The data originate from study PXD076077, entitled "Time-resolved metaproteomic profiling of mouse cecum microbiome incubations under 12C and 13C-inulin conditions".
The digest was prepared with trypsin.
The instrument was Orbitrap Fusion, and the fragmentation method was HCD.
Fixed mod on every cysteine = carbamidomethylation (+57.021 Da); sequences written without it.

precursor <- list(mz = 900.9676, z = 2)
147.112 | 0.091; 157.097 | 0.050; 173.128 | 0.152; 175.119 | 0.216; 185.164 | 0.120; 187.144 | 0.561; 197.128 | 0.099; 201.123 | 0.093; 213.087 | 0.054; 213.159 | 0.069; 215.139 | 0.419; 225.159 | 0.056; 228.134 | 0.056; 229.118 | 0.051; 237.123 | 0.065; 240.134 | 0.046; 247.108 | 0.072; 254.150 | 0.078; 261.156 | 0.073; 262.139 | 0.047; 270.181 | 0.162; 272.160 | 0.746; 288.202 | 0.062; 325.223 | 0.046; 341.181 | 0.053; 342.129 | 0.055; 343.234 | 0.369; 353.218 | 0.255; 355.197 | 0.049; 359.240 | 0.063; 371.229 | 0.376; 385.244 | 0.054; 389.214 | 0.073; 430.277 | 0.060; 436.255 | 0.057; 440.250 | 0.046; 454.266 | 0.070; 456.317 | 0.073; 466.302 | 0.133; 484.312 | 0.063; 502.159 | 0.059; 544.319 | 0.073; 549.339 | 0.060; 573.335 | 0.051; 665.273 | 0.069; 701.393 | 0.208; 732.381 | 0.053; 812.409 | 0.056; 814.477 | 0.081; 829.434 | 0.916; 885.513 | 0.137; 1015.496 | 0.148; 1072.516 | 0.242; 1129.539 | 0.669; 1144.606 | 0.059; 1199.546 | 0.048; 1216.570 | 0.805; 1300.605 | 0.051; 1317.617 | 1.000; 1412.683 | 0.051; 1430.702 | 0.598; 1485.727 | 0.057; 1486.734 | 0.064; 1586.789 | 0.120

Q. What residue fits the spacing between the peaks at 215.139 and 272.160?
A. The interval measures 57.021 and matches glycine (G), residue mass 57.021.

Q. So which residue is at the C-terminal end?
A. R = arginine.

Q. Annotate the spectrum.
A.
175.119	y1 +R
288.202	y2 +I
359.240	y3 +A
430.277	y4 +A
544.319	y5 +N
732.381	y7 +GM
829.434	y8 +P
1015.496	y10 +DA
1072.516	y11 +G
1129.539	y12 +G
1216.570	y13 +S
1317.617	y14 +T
1430.702	y15 +L
1586.789	y17 +GV
215.139	b2 +TI
272.160	b3 +G
371.229	b4 +V
484.312	b5 +L
812.409	y8-NH3
1199.546	y13-NH3
1412.683	y15-H2O
197.128	b2-H2O
254.150	b3-H2O
353.218	b4-H2O
466.302	b5-H2O
187.144	a2
343.234	a4
456.317	a5
157.097	int. GV
185.164	int. VL-CO
213.159	int. VL
270.181	int. IGV

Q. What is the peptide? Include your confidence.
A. {"TIGVLTSGGDAPGMNAAIR": "99%"}

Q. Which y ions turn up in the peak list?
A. y1, y2, y3, y4, y5, y7, y8, y10, y11, y12, y13, y14, y15 and y17.

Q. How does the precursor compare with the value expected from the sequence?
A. With a calculated m/z of 900.9673, the error comes to +0.4 ppm.